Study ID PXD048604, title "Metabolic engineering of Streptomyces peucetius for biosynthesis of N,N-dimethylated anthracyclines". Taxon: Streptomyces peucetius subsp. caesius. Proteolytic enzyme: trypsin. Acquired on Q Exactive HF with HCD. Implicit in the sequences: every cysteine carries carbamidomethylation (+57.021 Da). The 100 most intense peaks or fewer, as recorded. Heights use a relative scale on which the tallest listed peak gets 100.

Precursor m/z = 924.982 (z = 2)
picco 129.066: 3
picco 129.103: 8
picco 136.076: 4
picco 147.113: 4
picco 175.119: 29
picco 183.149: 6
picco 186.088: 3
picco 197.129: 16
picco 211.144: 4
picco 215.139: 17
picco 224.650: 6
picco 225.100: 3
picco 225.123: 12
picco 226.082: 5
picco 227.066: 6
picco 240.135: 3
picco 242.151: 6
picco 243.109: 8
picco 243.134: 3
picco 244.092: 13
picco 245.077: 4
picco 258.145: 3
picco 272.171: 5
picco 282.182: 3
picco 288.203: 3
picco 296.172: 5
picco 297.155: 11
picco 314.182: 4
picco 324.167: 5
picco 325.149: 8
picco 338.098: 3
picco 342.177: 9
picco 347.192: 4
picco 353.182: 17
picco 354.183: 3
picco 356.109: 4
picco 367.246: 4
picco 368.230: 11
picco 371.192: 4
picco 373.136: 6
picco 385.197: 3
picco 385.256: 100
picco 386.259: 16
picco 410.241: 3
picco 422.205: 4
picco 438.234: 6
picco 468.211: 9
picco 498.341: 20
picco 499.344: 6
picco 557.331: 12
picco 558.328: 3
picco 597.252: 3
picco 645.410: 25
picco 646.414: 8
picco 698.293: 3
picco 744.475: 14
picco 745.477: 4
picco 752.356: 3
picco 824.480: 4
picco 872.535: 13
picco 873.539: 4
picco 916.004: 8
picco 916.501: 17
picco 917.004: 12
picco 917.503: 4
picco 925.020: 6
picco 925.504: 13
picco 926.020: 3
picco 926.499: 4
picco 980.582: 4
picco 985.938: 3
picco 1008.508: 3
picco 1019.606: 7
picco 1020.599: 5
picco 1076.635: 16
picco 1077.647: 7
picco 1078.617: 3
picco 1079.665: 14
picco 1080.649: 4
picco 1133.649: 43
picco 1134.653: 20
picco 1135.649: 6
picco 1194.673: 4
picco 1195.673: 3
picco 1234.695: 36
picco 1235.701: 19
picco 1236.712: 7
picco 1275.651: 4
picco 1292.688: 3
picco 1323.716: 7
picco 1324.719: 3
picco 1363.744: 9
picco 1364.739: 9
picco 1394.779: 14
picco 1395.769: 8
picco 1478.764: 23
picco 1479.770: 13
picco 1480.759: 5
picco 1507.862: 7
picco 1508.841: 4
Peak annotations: 175.119 [y(1) +R]; 288.203 [y(2) +L]; 385.256 [y(3) +P]; 498.341 [y(4) +I]; 645.410 [y(5) +F]; 744.475 [y(6) +V]; 872.535 [y(7) +Q]; 1019.606 [y(8) +F]; 1076.635 [y(9) +G]; 1133.649 [y(10) +G]; 1234.695 [y(11) +T]; 1363.744 [y(12) +E]; 1478.764 [y(13) +D]; 243.134 [b(2) +EL]; 371.192 [b(3) +Q]; 367.246 [y(3)-18]; 368.230 [y(3)-17]; 225.123 [b(2)-18]; 353.182 [b(3)-18]; 468.211 [b(4)-18]; 597.252 [b(5)-18]; 698.293 [b(6)-18]; 215.139 [a(2)]; 183.149 [internal IP-28]; 211.144 [internal IP]; 227.066 [internal DE-18]; 242.151 [internal LQ]; 244.092 [internal QD]; 245.077 [internal DE]; 373.136 [internal QDE]; 354.183 [b(3)-18 M+1]; 386.259 [y(3) M+1]; 499.344 [y(4) M+1]; 646.414 [y(5) M+1]; 745.477 [y(6) M+1]; 873.539 [y(7) M+1]; 1077.647 [y(9) M+1]; 1134.653 [y(10) M+1]; 1135.649 [y(10) M+2]; 1235.701 [y(11) M+1]; 1236.712 [y(11) M+2]; 1364.739 [y(12) M+1]; 1479.770 [y(13) M+1]
Call: ELQDETGGFQVFIPLR (prob. 99%)
Mods: none | Molecular formula: C84H129N21O26 | Bonds covered: 14 of 15 | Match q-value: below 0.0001 | Source protein: Aminodeoxyfutalosine synthase (mqnE, A0ABY6I9M1) | Residues: 236-251 | Species: Streptomyces peucetius | Residues the ladder does not order: E1-L2